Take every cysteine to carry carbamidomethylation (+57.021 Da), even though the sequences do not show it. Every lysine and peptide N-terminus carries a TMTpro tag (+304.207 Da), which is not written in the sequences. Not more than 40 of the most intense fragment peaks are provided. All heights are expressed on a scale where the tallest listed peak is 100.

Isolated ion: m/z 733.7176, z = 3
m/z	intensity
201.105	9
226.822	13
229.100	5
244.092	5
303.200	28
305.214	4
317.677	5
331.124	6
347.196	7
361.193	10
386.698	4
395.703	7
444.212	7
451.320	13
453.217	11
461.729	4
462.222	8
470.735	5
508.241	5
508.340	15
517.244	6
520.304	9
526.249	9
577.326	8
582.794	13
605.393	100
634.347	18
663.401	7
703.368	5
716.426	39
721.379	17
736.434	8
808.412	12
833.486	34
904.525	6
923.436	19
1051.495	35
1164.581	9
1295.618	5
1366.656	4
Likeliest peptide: GGTGGSSDQIMAPMPGK
Confidence: fairly high, 95%
Modified residues: only the fixed ones
Formula: C80[13C]14H157N21[15N]4O30S2
Calculated mass: 2198.1321 Da
Protein: Probable acyl-CoA carboxylase alpha chain protein (Bd3577, Q6MHG8)
Taxon: Bdellovibrio bacteriovorus
Fragment assignments:
* 605.393 = y3
* 1051.495 = b9
* 833.486 = y5
* 303.200 = y3^2+
* 923.436 = b8
* 634.347 = b5
* 721.379 = b6
* 508.340 = y2
* 451.320 = y1
* 808.412 = b7
* 201.105 = int PM-CO
* 520.304 = b3
* 1164.581 = b10
* 577.326 = b4
* 736.434 = y4
* 331.124 = int SDQ
* 904.525 = y6
* 229.100 = int PM
* 703.368 = b6-H2O
* 1295.618 = b11
* 244.092 = int DQ
* 305.214 = intact tag
* 1366.656 = b12

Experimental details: Biological source: Bdellovibrio bacteriovorus HD100. Recorded for this sample: strain: HD100 and K-12 MG1655; material: cell pellet; genotype: wild type; medium: Ca/HEPES buffer. Digestion protease: trypsin. Measured on Orbitrap Fusion Lumos.